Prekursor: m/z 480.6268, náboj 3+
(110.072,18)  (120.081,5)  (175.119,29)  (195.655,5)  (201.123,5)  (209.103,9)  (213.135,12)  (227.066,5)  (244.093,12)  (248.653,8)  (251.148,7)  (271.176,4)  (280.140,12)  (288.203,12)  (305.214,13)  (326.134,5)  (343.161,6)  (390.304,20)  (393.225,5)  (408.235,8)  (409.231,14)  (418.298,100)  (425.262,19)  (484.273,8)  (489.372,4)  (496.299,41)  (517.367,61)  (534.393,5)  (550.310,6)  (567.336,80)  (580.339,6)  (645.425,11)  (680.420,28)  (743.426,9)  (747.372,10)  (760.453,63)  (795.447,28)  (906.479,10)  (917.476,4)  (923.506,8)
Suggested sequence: [TMTpro]-IVQDLAAHIR
Probability correct: 0.99
Modifications: a TMTpro tag on the N-terminus
Chemical formula: C58[13C]7H111N17[15N]2O17
Monoisotopic mass: 1438.8581 Da
Share of listed intensity explained: 90%
Species: Python bivittatus
Stretches of unproven order: none
What each peak is:
- 110.072: H immonium
- 175.119: y1
- 209.103: internal-AH
- 213.135: y3^2+
- 244.093: internal-QD
- 248.653: y4^2+
- 251.148: internal-HI
- 271.176: y2-NH3
- 280.140: internal-AAH
- 288.203: y2
- 305.214: intact tag
- 343.161: internal-VQD
- 390.304: a1
- 393.225: internal-LAAH
- 408.235: y3-NH3
- 418.298: b1
- 425.262: y3
- 489.372: a2
- 496.299: y4
- 517.367: b2
- 550.310: y5-NH3
- 567.336: y5
- 645.425: b3
- 680.420: y6
- 743.426: b4-NH3
- 760.453: b4
- 795.447: y7
- 906.479: y8-NH3
- 923.506: y8

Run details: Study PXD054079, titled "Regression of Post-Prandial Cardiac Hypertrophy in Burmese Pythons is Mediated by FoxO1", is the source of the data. The sample derives from Python bivittatus. Digest: trypsin. Instrument: Q Exactive HF-X. Processing: isotope clusters collapsed and converted to charge 1; other peaks left as measured.